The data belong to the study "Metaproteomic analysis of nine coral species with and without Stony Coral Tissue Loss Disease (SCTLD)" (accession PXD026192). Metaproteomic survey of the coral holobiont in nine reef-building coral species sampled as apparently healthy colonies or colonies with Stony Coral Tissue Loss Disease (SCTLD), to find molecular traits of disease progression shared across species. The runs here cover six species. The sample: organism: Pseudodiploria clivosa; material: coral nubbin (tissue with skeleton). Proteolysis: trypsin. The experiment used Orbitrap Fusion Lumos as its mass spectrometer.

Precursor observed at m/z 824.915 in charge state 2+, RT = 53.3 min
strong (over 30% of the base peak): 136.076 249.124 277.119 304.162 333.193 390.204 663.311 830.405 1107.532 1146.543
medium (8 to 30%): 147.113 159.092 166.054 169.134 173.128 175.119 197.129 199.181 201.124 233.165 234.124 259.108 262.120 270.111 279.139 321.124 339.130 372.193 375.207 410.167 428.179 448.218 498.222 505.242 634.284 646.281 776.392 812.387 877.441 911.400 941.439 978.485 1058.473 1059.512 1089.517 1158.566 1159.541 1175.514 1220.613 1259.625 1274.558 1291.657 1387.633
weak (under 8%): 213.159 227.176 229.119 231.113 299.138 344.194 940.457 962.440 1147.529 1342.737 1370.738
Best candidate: EFLLSTQPVEGN[Deamidated]WK
Certainty: 0.99
Calculated mass: 1647.8144 Da
Bonds covered: 10 of 13
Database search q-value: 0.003
Order not shown by the fragments: E1-F2, T6-Q7, P8-V9
Ions assigned: 830.405 -> y(7)+ | 277.119 -> b(2)+ | 249.124 -> a(2)+ | 1146.543 -> y(10)+ | 390.204 -> b(3)+ | 333.193 -> y(2)+ | 498.222 -> internal-PVEGN[Deamidated] | 1259.625 -> y(11)+ | 505.242 -> y(4)+ | 634.284 -> y(5)+ | 941.439 -> y(8)-NH3+ | 201.124 -> internal-LS | 1059.512 -> y(9)+ | 372.193 -> b(3)-H2O+ | 147.113 -> y(1)+ | 259.108 -> b(2)-H2O+ | 173.128 -> internal-LS-CO | 159.092 -> imm W | 199.181 -> internal-LL-CO | 197.129 -> internal-PV | 812.387 -> y(7)-H2O+ | 169.134 -> internal-PV-CO | 448.218 -> y(3)+ | 229.119 -> internal-VE | 940.457 -> y(8)-H2O+ | 227.176 -> internal-LL